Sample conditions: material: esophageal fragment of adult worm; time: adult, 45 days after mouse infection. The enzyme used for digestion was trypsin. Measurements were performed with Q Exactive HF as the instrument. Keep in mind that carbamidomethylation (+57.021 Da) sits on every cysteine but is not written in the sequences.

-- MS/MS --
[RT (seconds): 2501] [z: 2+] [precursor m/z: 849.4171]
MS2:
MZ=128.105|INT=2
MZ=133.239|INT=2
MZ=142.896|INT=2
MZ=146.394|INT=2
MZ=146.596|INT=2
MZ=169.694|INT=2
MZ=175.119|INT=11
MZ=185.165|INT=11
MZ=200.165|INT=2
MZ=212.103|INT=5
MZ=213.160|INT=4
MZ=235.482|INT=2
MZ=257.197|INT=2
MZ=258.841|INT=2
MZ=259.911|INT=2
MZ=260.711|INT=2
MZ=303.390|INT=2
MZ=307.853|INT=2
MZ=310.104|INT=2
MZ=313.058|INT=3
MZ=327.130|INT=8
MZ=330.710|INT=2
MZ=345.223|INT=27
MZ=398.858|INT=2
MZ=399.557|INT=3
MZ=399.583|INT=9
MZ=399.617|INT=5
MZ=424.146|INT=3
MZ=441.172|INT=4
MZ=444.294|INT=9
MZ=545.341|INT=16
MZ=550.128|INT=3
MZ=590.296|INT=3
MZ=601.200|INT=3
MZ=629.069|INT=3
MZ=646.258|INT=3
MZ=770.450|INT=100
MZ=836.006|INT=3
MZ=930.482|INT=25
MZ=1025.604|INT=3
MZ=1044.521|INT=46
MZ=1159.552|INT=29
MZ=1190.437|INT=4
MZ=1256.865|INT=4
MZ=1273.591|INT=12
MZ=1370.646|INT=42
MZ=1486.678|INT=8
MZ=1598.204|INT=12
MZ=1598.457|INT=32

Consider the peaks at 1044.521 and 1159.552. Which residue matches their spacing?
Observed 115.031, residue mass 115.027, matched to aspartate (D).

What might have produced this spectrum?
VLDPNDNCPQTVGIR
Reliability: 0.99

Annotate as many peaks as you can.
ion	m/z
y1+	175.119
y3+	345.223
y4+	444.294
y5+	545.341
y7+	770.450
y8+	930.482
y9+	1044.521
y10+	1159.552
y11+	1273.591
y12+	1370.646
b2+	213.160
a2+	185.165
int(PN)	212.103
int(DPN)	327.130
int(PNDN)	441.172
int(PNDNC)	601.200

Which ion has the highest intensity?
Identity of m/z 770.450: y7+ - the last 7 residues (PQTVGIR), charge 1+.